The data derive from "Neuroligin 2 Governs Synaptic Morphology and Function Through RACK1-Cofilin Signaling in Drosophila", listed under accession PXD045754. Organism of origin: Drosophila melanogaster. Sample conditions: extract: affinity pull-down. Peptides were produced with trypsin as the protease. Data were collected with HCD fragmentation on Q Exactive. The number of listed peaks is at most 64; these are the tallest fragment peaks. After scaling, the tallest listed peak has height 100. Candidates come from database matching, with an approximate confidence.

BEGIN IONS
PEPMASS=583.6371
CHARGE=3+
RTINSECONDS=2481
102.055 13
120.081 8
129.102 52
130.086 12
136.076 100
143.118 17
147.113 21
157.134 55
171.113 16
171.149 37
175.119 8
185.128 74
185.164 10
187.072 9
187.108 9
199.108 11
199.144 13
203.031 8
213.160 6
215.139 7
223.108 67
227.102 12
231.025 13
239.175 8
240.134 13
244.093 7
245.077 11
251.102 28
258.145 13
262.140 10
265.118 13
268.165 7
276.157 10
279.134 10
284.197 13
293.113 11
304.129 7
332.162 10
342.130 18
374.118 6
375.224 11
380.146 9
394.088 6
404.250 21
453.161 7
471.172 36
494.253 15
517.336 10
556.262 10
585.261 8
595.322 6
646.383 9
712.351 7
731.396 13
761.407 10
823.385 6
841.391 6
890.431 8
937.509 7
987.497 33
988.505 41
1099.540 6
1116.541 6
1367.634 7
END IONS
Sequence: IAVVSYEPEDEIKEK (99%)
Mods: none
Elemental formula: C78H125N17O28
Precursor mass error: +0.8 ppm
Matched intensity: 77%
Organism: Drosophila melanogaster
Neutral mass: 1747.889 Da
Residues the ladder does not order: I1-A2, V4-Y6, P8-E9
Peaks accounted for:
E immonium: 102.055
y1-H2O: 129.102
y1-NH3: 130.086
Y immonium: 136.076
int(AV-CO): 143.118
y1: 147.113
a2: 157.134
int(AV): 171.113
int(VV-CO): 171.149
b2: 185.128
int(VS): 187.108
int(EP-CO): 199.108
int(VV): 199.144
int(SY-CO): 223.108
int(EP): 227.102
int(ED): 245.077
int(SY): 251.102
y2-H2O: 258.145
int(YE-CO): 265.118
y2: 276.157
b3: 284.197
int(YE): 293.113
int(PED): 342.130
int(EDE): 374.118
int(SYE): 380.146
y3: 404.250
int(EPED): 471.172
y8^2: 494.253
y4: 517.336
y5: 646.383
int(PEDEIK): 712.351
y6: 761.407
y8: 987.497
b9: 988.505
y9: 1116.541